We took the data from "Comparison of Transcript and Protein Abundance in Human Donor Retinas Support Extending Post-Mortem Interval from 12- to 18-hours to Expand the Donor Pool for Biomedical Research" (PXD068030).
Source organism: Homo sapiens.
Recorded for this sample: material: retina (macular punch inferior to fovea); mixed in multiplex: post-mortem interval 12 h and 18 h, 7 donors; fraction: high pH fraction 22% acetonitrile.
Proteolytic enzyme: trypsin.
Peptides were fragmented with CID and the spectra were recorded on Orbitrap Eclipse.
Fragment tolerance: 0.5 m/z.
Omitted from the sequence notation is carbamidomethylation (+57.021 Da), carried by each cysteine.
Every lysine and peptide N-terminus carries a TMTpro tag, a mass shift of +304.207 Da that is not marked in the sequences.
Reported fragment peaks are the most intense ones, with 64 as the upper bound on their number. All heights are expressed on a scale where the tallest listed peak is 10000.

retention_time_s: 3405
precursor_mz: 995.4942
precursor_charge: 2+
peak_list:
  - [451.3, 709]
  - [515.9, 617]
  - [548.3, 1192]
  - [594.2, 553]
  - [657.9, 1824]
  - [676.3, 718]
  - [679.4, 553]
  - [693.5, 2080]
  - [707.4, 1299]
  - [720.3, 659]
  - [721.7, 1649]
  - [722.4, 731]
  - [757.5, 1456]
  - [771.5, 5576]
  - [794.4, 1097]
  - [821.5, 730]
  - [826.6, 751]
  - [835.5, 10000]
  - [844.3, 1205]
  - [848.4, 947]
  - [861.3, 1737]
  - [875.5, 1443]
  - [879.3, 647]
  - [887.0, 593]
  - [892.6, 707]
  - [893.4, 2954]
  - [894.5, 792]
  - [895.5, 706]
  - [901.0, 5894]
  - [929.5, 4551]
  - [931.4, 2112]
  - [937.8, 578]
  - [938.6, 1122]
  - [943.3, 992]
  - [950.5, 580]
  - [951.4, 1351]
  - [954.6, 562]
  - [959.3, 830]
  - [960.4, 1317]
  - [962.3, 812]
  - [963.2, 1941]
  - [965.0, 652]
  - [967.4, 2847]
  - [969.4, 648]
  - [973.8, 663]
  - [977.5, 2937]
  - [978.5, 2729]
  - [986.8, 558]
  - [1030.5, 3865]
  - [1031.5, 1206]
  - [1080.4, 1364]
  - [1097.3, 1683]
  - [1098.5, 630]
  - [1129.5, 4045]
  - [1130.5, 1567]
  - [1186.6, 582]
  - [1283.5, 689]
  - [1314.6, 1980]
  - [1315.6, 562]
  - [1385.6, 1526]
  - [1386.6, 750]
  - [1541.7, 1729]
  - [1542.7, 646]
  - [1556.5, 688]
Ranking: {"ECISVHVGQAGVQMGN": 0.99}
Molecular formula: C76[13C]7H137N23[15N]2O27S2 | Error: +0.3 ppm | Bonds covered: 15 of 15 | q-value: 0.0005 | Protein: Tubulin alpha-4A chain (TUBA4A, P68366) | Location: 3-18 | Organism: Homo sapiens | Termini: one end was not made by the enzyme | Order not fixed by the main ion series: none
Fragment assignments: 548.3 y5 | 594.2 b2 | 657.9 b9²⁺ | 676.3 y7 | 679.4 a3 | 693.5 b10²⁺ | 707.4 b3 | 771.5 b12²⁺ | 794.4 b4 | 835.5 b13²⁺ | 844.3 y9-NH3 | 861.3 y9 | 875.5 b5-H2O | 893.4 b5 | 894.5 b5 13C | 901.0 b14²⁺ | 929.5 b15²⁺ | 943.3 y10-NH3 | 960.4 y10 | 1030.5 b6 | 1031.5 b6 13C | 1080.4 y11-NH3 | 1097.3 y11 | 1098.5 y11 13C | 1129.5 b7 | 1130.5 b7 13C | 1186.6 b8 | 1283.5 y13 | 1314.6 b9 | 1315.6 b9 13C | 1385.6 b10 | 1386.6 b10 13C | 1541.7 b12 | 1542.7 b12 13C | 1556.5 y15